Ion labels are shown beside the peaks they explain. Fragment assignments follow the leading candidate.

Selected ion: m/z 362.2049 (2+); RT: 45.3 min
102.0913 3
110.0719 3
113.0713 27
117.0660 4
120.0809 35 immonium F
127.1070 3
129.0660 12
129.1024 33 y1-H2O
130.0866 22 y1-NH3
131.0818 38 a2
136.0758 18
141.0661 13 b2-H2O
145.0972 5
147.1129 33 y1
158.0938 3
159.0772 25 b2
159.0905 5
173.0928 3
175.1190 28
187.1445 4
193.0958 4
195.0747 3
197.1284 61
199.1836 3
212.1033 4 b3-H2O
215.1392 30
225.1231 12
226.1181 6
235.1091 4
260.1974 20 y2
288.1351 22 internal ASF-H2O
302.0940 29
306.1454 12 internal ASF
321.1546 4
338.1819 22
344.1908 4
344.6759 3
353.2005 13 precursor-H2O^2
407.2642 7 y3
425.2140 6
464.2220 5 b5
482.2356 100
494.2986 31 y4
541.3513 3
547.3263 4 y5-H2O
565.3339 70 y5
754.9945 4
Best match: GTASFLK
Chance of being right: 99%
Modifications: none
Formula: C33H54N8O10
Cleavages seen: 5 of 6
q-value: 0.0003
Protein's organism: Liquorilactobacillus hordei
Neutral mass: 722.395 Da

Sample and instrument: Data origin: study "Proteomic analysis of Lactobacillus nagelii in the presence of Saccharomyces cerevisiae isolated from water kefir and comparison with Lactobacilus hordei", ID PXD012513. Conditions of this sample: organism: Liquorilactobacillus hordei; strain: TMW 1.1822; material: whole culture cells; treatment: none (single culture); time: 10 hour; medium: water kefir medium. Enzyme: trypsin. Mass spectrometer Q Exactive HF, fragmentation HCD.